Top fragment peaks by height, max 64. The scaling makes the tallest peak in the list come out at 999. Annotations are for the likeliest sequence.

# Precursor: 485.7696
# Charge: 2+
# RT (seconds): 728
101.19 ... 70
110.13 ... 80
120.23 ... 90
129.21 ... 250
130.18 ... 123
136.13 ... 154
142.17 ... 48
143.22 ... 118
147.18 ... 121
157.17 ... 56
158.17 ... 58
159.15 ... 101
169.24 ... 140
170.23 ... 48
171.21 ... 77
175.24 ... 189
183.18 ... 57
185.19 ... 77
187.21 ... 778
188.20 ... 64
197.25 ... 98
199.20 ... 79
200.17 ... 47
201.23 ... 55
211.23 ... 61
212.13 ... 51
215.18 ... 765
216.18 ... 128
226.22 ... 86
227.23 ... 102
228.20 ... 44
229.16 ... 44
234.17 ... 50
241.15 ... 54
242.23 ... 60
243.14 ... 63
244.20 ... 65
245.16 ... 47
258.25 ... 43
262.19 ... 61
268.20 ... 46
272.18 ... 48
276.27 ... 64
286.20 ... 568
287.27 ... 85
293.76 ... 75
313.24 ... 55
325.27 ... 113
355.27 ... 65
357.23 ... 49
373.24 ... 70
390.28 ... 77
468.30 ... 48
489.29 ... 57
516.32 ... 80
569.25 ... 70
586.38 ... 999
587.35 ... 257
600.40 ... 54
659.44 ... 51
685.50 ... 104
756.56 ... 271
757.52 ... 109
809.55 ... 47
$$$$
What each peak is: 175.24 y1+ +R; 262.19 y2+ +S; 390.28 y3+ +Q; 489.29 y4+ +V; 586.38 y5+ +P; 293.76 y5++; 685.50 y6+ +V; 756.56 y7+ +A; 215.18 b2+ +DV; 286.20 b3+ +A; 157.17 y1-H2O+; 158.17 y1-NH3+; 244.20 y2-H2O+; 373.24 y3-NH3+; 197.25 b2-H2O+; 268.20 b3-H2O+; 187.21 a2+; 258.25 a3+; 587.35 y5+ iso1; 757.52 y7+ iso1
Possible sequences: {"DVAVPVQSR": 0.99}
Mods: none
Formula: C41H71N13O14
Matched intensity: 58%
Bonds covered: 7 of 8
Protein: Probable splicing factor, arginine/serine-rich 7 (LOC727299, A0A7M7SQX5)
Position in protein: 44-52
Taxon: Apis mellifera
Precursor neutral mass: 969.525 Da
Order not shown by the fragments: D1-V2

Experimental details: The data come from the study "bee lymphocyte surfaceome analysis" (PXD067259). Organism(s): Apis mellifera. Hemolymph hemocytes pelleted, washed with EDTA-DPBS or EDTA-ABC, cell-surface shaving with trypsin 1 h at 37°C, supernatant further digested 16 h, Omix tip cleanup; nano LC (uPAC column) on Orbitrap Exploris 240, 60 min DDA shotgun. Sample details: material: hemocytes; extract: cell-surface tryptic shaving peptides. Peptides were produced with trypsin as the protease. MS/MS on Orbitrap Exploris 240, fragmentation by HCD. Fragment masses are of low resolution, good to about 0.5 m/z.